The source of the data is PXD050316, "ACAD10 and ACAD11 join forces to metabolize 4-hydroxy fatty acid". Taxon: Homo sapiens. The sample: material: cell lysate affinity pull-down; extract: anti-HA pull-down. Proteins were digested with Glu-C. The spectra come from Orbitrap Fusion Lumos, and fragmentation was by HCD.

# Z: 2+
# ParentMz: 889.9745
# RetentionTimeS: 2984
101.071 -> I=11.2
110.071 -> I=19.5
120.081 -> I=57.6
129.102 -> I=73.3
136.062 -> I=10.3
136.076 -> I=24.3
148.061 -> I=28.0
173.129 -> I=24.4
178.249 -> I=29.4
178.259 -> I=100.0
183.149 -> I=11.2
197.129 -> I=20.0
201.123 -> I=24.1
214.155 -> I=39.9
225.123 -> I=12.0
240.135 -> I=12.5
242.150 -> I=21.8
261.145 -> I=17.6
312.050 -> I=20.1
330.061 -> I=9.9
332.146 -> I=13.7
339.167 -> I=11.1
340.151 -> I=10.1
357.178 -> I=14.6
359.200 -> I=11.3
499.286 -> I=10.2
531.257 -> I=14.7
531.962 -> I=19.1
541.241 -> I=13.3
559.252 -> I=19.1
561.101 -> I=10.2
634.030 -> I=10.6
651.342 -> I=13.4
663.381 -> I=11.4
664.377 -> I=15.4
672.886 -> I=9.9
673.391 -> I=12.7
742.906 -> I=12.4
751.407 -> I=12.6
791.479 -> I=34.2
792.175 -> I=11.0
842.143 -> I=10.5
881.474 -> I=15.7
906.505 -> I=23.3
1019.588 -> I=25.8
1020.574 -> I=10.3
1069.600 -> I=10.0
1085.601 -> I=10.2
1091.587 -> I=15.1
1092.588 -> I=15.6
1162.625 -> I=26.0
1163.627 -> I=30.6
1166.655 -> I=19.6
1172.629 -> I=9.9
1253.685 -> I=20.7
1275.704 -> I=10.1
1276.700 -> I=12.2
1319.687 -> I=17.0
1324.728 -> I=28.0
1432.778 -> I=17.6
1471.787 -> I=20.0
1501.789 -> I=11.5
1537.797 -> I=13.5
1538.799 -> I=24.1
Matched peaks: y1 148.061, y2 261.145, y9 1091.587, y10 1162.625, y11 1275.704, y13 1537.797, b2 242.150, b3 357.178, b2-NH3 225.123, b3-H2O 339.167, b3-NH3 340.151, b11-NH3++ 651.342, b13-NH3 1501.789, a1 101.071, a2 214.155, Imm-F 120.081, y9 13C 1092.588, y10 13C 1163.627, y11 13C 1276.700, y13 13C 1538.799
Interpretation: QIDFLAARQQFLSLE, 98%
Molecular formula: C81H127N21O24 | Calculated monoisotopic mass: 1777.9363 Da | Precursor mass error: -1.0 ppm | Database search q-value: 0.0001 | Protein match: Mitotic interactor and substrate of PLK1 (MISP, Q8IVT2) | Location: 190-204 | Observed mass: 1777.934 Da | Order not fixed by the main ion series: Q1-I2, A7-S13